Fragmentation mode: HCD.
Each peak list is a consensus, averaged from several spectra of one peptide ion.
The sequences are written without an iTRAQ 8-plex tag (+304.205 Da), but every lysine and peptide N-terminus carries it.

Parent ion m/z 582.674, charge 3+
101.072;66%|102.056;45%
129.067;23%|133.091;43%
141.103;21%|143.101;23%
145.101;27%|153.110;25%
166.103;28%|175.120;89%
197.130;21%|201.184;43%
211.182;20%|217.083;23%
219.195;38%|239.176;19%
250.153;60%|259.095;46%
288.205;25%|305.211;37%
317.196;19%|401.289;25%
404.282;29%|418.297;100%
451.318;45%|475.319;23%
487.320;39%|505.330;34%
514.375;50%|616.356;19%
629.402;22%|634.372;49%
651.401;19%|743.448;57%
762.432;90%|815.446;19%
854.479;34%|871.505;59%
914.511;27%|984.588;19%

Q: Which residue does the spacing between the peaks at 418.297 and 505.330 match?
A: The step is 87.033; serine (S) has residue mass 87.032 and matches it.

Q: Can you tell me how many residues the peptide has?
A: 12 residues in total.

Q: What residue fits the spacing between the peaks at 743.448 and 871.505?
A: The gap is 128.057, which matches glutamine (Q), residue mass 128.059.

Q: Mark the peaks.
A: immonium Q at 101.072 | immonium E at 102.056 | y1 at 175.120 | SE internal at 217.083 | y2 at 288.205 | tag ion at 305.211 | y3 at 401.289 | b1 at 418.297 | b2-18 at 487.320 | b2 at 505.330 | y4 at 514.375 | y5 at 629.402 | b3 at 634.372 | y6 at 743.448 | b4 at 762.432 | y7-17 at 854.479 | y7 at 871.505 | y8 at 984.588

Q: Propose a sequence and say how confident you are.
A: LSEQIQNDLLLR - 0.99